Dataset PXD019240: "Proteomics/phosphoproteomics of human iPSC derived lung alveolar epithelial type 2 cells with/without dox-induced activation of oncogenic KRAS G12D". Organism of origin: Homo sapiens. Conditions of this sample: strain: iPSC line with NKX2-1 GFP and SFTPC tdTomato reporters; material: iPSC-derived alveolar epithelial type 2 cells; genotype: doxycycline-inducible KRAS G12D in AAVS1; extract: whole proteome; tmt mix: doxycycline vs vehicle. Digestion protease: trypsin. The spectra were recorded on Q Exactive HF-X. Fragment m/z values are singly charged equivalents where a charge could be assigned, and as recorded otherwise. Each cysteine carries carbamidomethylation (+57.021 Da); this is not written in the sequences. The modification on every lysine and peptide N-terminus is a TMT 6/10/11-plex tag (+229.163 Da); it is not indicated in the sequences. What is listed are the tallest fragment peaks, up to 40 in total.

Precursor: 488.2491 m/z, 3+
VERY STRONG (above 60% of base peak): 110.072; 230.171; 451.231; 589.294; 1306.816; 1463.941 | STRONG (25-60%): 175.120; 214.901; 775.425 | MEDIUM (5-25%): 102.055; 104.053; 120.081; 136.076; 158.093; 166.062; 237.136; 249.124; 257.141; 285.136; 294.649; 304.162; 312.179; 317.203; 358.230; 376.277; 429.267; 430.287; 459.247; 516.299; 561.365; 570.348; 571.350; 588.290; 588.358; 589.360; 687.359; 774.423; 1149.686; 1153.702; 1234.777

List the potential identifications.
QASMEEVFHR [95%]

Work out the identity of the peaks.
102.055 (imm(E)), 104.053 (imm(M)), 110.072 (imm(H)), 120.081 (imm(F)), 158.093 (y1-NH3), 175.120 (y1), 230.171 (tag ion), 312.179 (y2), 358.230 (b1), 429.267 (b2), 459.247 (y3), 516.299 (b3), 687.359 (y5)

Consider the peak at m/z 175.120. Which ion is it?
m/z 175.120: y1, the last residue (R), charge 1+.

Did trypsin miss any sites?
No missed sites.